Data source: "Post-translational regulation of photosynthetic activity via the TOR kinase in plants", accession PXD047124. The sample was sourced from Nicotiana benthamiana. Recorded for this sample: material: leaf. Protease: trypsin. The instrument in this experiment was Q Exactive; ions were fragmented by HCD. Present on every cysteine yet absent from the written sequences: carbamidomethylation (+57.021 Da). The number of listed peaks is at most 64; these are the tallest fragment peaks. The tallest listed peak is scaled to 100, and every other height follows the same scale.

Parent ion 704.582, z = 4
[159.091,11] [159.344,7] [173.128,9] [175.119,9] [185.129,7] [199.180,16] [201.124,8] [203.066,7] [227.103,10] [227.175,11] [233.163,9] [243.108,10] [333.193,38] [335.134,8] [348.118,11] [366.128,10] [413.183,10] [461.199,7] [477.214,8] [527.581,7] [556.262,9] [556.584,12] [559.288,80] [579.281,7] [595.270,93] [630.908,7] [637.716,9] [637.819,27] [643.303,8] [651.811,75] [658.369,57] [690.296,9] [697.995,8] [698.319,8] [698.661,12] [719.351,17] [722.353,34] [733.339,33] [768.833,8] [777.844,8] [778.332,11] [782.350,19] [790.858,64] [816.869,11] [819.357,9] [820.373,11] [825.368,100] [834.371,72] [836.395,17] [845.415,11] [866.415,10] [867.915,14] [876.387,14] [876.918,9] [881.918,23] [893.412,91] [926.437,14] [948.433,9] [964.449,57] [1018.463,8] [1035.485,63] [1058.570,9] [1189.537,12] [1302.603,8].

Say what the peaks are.
333.19 y2
559.29 y4
722.35 y5
836.40 y6
893.41 y7
964.45 y8
1035.49 y9
845.42 b9
1189.54 b12
595.27 b12++
1302.60 b13
651.81 b13++
733.34 b14++
790.86 b15++
527.58 b15+++
834.37 b16++
556.58 b16+++
926.44 b18++
698.66 b21+++
819.36 y6-NH3
876.39 y7-NH3
1018.46 y9-NH3
643.30 b13-NH3++
782.35 b15-NH3++
825.37 b16-H2O++
881.92 b17-H2O++
173.13 internal SI-CO
185.13 internal IA
201.12 internal SI
203.07 internal DS
227.10 internal PE
243.11 internal GAN
335.13 internal GNY
348.12 internal YDS-H2O
366.13 internal YDS
413.18 internal PEW
159.09 W immonium

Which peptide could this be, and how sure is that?
IGGANHSHATQDLYDSIAAGNYPEWK, probability 99%

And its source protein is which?
Catalase (LOC104241039, A0A1U7Y628, Nicotiana sylvestris), residues 243 to 268 (other genes whose proteins hold it: 2).

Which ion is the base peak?
The peak at m/z 825.368 comes from b16-H2O++, that is, the first 16 residues (IGGANHSHATQDLYDS), charge 2+ after loss of water.